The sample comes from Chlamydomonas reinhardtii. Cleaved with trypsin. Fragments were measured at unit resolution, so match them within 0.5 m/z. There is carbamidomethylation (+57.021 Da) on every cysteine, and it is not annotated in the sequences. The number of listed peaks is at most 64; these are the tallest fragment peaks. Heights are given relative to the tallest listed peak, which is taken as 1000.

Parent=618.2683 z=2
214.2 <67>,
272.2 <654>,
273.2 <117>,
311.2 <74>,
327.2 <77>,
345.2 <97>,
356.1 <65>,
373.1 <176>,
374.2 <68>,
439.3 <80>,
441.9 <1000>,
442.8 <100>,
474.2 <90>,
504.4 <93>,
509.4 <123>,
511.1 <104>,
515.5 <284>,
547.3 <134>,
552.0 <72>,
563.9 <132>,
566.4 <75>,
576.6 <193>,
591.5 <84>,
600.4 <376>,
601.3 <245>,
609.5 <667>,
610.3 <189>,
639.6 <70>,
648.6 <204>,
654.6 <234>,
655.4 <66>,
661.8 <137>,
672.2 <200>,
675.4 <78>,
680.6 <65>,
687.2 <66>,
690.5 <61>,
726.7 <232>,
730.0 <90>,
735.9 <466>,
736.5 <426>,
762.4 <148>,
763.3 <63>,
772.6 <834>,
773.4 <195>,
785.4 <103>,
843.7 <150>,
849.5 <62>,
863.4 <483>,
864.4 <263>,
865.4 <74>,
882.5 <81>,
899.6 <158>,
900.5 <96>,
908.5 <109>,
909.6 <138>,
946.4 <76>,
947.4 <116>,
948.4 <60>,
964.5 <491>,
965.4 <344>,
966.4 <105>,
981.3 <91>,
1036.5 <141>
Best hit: WWTSGACDPR, 99%
Modified residues: only the fixed ones | Chemical formula: C54H74N16O16S | Precursor error: +2.5 ppm | Share of listed intensity explained: 32% | Bond coverage: 6 of 9 | From protein: Acyl-CoA dehydrogenase (CHLRE_16g675850v5, A0A2K3CVE5) | Taxon: Chlamydomonas reinhardtii | Observed mass: 1234.522 Da | Residues the ladder does not order: G5-A6, P9-R10
Assignments: 272.2 (y2) | 547.3 (y4) | 675.4 (y6) | 762.4 (y7) | 863.4 (y8) | 373.1 (b2) | 474.2 (b3) | 849.5 (b7) | 964.5 (b8) | 356.1 (b2-NH3) | 946.4 (b8-H2O) | 345.2 (a2) | 609.5 (parent-H2O²⁺) | 763.3 (y7+i) | 864.4 (y8+i) | 965.4 (b8+i)